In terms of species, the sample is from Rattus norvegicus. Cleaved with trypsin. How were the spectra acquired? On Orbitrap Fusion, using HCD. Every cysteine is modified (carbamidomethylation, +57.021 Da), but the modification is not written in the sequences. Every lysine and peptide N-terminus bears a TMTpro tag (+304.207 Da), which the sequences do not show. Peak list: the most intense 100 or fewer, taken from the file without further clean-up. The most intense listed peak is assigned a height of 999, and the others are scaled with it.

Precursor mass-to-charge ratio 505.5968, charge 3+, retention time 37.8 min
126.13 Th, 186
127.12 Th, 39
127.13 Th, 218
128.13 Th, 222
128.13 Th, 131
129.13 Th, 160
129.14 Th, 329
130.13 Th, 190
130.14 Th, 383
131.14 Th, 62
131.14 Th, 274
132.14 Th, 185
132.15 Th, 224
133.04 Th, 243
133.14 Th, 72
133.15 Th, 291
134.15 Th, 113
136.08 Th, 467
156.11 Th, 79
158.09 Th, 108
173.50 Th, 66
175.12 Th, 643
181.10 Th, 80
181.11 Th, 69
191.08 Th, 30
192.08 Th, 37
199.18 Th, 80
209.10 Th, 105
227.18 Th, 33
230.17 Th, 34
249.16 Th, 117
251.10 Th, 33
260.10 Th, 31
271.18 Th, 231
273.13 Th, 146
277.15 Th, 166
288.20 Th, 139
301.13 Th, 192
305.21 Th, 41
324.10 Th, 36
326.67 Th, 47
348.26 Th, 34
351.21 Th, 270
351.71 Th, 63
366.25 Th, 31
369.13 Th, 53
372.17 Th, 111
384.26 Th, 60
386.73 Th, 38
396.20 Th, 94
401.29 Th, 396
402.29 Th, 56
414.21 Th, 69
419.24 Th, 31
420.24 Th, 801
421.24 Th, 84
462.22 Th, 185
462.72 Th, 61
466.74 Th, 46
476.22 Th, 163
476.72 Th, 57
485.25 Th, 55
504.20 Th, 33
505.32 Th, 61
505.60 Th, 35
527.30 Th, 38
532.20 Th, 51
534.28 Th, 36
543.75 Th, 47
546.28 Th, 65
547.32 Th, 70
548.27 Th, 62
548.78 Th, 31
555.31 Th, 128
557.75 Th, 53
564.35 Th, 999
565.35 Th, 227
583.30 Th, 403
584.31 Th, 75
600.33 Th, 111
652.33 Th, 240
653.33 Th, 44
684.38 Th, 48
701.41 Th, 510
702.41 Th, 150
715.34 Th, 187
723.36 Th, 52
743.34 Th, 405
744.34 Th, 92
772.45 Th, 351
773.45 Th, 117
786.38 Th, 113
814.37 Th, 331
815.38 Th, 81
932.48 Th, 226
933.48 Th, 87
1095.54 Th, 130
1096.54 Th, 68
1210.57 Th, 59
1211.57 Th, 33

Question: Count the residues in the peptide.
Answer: Its length is 9 residues.

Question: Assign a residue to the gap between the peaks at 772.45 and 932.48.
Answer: Difference 160.03, in line with cysteine (C) with carbamidomethylation (residue mass 160.03).

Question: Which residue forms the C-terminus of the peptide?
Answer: Arginine (R).

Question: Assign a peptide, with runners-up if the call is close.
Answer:
  DYCAHYLIR, probability 99%

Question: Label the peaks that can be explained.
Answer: 126.13 [tag reporter], 127.12 [tag reporter], 127.13 [tag reporter], 128.13 [tag reporter], 128.13 [tag reporter], 129.13 [tag reporter], 129.14 [tag reporter], 130.13 [tag reporter], 130.14 [tag reporter], 131.14 [tag reporter], 131.14 [tag reporter], 132.14 [tag reporter], 132.15 [tag reporter], 133.04 [imm(C(cam))], 133.14 [tag reporter], 133.15 [tag reporter], 134.15 [tag reporter], 136.08 [imm(Y)], 158.09 [y1-17], 175.12 [y1], 181.11 [internal AH-28], 199.18 [internal LI-28], 209.10 [internal AH], 227.18 [internal LI], 249.16 [internal YL-28], 271.18 [y2-17], 273.13 [internal HY-28], 277.15 [internal YL], 288.20 [y2], 301.13 [internal HY], 305.21 [tag ion], 324.10 [internal YC], 351.21 [y5(2+)], 351.71 [y5(2+) M+1], 369.13 [internal CAH], 372.17 [internal AHY], 384.26 [y3-17], 386.73 [y6(2+)], 401.29 [y3], 402.29 [y3 M+1], 414.21 [internal HYL], 420.24 [b1], 421.24 [b1 M+1], 466.74 [y7(2+)], 476.22 [b5(2+)], 476.72 [b5(2+) M+1], 485.25 [internal AHYL], 505.60 [prec(3+)], 527.30 [internal HYLI], 532.20 [internal YCAH], 547.32 [y4-17], 548.27 [y8(2+)], 548.78 [y8(2+) M+1], 555.31 [a2], 557.75 [b6(2+)], 564.35 [y4], 565.35 [y4 M+1], 583.30 [b2], 584.31 [b2 M+1], 684.38 [y5-17], 701.41 [y5], 702.41 [y5 M+1], 715.34 [a3], 743.34 [b3], 744.34 [b3 M+1], 772.45 [y6], 773.45 [y6 M+1], 786.38 [a4], 814.37 [b4], 815.38 [b4 M+1], 932.48 [y7], 933.48 [y7 M+1], 1095.54 [y8], 1096.54 [y8 M+1]

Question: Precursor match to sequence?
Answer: Taking 505.5964 as the calculated m/z, the error equals +0.9 ppm.

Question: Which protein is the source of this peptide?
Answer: NADH dehydrogenase [ubiquinone] 1 beta subcomplex subunit 7 (Ndufb7, D3ZLT1), residues 57 to 65.

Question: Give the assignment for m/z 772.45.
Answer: m/z 772.45 is identified as y6, representing the last 6 residues (AHYLIR), charge 1+.

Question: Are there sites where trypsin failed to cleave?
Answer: None present.